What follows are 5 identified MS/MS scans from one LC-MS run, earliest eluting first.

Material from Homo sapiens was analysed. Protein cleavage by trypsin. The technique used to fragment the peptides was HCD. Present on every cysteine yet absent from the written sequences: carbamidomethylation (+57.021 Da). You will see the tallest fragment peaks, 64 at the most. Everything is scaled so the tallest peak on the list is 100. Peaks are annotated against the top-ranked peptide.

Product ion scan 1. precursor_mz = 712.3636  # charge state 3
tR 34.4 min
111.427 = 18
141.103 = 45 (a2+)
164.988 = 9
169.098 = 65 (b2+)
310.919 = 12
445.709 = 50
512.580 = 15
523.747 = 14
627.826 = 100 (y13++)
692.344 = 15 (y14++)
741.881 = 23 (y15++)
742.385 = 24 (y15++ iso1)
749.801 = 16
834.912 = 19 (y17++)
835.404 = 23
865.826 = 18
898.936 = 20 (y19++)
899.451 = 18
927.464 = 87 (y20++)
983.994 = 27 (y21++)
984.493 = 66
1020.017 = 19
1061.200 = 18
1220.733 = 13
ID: PALGGAGEVEPGGMAASPTGRPR
Estimated probability: 90%
Close rivals: none in contention
Theoretical neutral mass: 2134.0589 Da | Mass error: +4.7 ppm | Residues whose order the peaks leave open: P1-A2, G5-A6, G7-E8, P11-R23

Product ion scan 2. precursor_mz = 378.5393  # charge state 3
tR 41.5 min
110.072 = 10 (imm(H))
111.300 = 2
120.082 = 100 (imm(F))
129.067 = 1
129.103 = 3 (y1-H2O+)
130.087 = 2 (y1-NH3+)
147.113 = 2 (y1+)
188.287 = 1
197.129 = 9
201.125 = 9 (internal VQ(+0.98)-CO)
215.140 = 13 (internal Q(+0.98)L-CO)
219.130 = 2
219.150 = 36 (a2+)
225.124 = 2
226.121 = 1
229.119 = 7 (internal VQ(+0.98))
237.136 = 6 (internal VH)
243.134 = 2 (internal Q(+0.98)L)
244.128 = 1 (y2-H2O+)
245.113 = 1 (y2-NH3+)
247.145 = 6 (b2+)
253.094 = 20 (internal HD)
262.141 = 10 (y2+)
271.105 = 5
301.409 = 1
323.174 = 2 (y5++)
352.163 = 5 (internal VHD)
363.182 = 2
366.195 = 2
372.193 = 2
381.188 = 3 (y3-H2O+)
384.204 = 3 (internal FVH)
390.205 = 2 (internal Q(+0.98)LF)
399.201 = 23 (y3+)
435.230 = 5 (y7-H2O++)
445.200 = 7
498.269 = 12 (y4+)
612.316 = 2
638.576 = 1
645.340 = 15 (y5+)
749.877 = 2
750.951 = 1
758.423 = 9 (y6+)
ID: FVQ(+0.98)LFVHDK
Estimated probability: 99%
Close rivals: none in contention
Theoretical neutral mass: 1132.5917 Da | Mass error: +3.9 ppm | Residues whose order the peaks leave open: F1-V2

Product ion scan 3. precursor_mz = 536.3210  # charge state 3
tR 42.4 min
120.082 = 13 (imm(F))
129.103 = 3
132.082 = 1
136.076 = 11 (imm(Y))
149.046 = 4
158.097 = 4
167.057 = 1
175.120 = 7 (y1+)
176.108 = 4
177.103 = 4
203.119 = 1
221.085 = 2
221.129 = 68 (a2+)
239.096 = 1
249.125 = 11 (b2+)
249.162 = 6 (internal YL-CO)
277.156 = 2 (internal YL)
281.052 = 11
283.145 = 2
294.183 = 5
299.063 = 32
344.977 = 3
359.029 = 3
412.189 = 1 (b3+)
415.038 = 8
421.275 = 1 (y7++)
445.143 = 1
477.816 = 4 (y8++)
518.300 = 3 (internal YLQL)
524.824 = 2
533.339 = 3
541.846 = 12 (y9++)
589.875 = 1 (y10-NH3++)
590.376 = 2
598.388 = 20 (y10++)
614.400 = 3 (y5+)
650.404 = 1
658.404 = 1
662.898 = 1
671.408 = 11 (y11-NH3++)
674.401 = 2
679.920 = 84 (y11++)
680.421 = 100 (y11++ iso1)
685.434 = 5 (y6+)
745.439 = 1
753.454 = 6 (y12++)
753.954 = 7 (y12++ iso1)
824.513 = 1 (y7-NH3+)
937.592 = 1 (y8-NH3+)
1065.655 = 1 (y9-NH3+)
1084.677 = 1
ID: TFYLQLRAPLKTR
Estimated probability: 99%
Close rivals: none in contention
Theoretical neutral mass: 1605.9355 Da | Mass error: +3.5 ppm | Residues whose order the peaks leave open: P9-T12

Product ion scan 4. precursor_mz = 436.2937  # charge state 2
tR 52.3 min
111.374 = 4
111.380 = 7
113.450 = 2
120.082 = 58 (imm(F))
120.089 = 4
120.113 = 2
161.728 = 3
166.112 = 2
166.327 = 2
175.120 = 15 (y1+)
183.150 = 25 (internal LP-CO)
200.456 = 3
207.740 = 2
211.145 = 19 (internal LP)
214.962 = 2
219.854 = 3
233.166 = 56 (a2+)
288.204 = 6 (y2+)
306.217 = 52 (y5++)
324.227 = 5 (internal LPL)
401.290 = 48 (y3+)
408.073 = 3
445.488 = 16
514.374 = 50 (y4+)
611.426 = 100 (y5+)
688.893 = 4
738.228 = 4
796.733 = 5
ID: FLPLLLR
Estimated probability: 99%
Close rivals: none in contention
Theoretical neutral mass: 870.5691 Da | Mass error: +4.3 ppm | Residues whose order the peaks leave open: F1-L2

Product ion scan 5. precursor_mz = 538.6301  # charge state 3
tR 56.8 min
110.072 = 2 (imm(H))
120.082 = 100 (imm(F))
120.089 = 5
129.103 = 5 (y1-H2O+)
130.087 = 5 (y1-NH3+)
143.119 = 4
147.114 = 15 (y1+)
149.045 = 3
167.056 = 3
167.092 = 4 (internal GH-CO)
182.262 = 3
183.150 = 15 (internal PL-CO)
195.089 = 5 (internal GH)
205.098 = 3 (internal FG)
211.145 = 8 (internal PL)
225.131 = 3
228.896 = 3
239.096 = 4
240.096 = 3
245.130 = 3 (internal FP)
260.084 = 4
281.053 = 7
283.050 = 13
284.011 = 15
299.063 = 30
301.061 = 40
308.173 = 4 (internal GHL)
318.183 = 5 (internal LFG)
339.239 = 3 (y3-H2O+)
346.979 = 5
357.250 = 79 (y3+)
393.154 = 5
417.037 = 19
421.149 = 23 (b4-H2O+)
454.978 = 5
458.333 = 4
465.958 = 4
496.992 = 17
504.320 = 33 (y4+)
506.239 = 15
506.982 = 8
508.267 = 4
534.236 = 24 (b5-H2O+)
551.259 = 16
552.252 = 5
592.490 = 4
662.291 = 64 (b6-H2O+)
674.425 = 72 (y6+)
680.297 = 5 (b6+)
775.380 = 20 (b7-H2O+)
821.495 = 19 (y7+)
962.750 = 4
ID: EN(+0.98)GHLQLFGLFPLK
Estimated probability: 90%
Close rivals: none in contention
Theoretical neutral mass: 1612.8613 Da | Mass error: +4.4 ppm | Residues whose order the peaks leave open: E1-Q6, G9-L10, P12-L13